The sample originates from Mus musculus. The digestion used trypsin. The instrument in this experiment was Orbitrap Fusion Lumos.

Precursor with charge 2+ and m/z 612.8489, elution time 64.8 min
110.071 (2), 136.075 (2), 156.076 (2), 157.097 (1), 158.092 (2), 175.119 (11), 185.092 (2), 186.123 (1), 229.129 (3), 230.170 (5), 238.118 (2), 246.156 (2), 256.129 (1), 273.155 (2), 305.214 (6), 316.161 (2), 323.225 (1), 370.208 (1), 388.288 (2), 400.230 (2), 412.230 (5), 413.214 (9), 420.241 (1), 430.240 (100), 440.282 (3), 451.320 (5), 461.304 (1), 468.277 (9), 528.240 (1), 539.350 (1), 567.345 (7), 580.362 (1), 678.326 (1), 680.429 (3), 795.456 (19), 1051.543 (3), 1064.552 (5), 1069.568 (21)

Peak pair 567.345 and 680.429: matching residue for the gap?
Gap: 113.084 | Match: leucine or isoleucine (L/I) | Residue mass: 113.084

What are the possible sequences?
(+304.21)-YVLDPSAR
Confidence: near certain
Other possibilities: n/a

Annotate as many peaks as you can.
430.240 y4, 795.456 b4, 175.119 y1, 468.277 b1, 413.214 y4-NH3, 567.345 b2, 305.214 tag ion, 412.230 y4-H2O, 680.429 b3, 440.282 a1, 229.129 y2-NH3, 316.161 y3-NH3, 158.092 y1-NH3, 185.092 internal PS, 136.075 imm Y, 246.156 y2, 238.118 internal PSA-H2O, 256.129 internal PSA, 370.208 y7-H2O²⁺, 528.240 y5-NH3, 539.350 a2, 157.097 internal PS-CO

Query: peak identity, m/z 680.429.
The identity of the m/z 680.429 peak is b3: the first 3 residues (YVL), charge 1+.

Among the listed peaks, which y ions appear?
y1, y2 and y4.